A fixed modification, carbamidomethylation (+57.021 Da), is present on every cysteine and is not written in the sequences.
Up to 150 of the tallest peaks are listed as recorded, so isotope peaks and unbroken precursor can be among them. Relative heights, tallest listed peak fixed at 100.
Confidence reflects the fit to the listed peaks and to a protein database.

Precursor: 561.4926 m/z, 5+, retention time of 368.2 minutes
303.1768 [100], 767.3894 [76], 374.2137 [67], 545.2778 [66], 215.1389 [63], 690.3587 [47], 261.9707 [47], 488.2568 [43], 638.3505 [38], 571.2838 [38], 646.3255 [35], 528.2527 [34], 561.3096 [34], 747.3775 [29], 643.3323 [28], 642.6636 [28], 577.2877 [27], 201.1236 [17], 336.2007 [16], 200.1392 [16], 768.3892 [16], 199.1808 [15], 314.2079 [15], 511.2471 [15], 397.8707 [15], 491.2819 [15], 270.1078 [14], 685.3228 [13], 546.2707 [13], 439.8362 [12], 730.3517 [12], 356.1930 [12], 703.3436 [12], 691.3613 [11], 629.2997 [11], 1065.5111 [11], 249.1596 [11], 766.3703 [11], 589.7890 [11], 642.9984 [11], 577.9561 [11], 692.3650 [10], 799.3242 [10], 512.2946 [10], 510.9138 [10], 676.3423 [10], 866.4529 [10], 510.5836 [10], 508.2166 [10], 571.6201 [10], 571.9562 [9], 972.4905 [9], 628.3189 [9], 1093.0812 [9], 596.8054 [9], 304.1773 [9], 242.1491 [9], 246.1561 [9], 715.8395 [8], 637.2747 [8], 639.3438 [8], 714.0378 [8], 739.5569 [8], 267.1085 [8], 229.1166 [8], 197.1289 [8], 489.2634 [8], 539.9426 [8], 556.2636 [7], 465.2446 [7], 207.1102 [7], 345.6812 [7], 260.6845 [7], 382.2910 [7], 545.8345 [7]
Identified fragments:
246.16,y2 +AR
303.18,y3 +G
374.21,y4 +A
488.26,y5 +N
545.28,y6 +G
646.33,y7 +T
747.38,y8 +T
215.14,b2 +TI
314.21,b3 +V
1065.51,b10
972.49,b19++
528.25,y6-NH3
628.32,y7-H2O
629.30,y7-NH3
730.35,y8-NH3
465.24,y10-H2O++
197.13,b2-H2O
201.12,int. LS
229.12,int. DL
267.11,int. HE
336.20,int. VVH
304.18,y3 M+1
489.26,y5 M+1
Sequences that fit: {"TIVVHEGVDDLGKGGHELSLTTGNAGAR": 0.90}
Calculated mass: 2802.4260 Da | Precursor mass error: +0.2 ppm | Share of listed intensity explained: 42% | Bonds covered: 11 of 27 | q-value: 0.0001 | Order not fixed by the main ion series: T1-I2, V4-D10, L11-S19, A27-R28

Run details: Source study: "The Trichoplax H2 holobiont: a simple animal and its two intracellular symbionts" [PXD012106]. Source organism: Trichoplax sp. H2. Sample conditions: material: whole animals. The digestion used trypsin. Acquired on Q Exactive with HCD.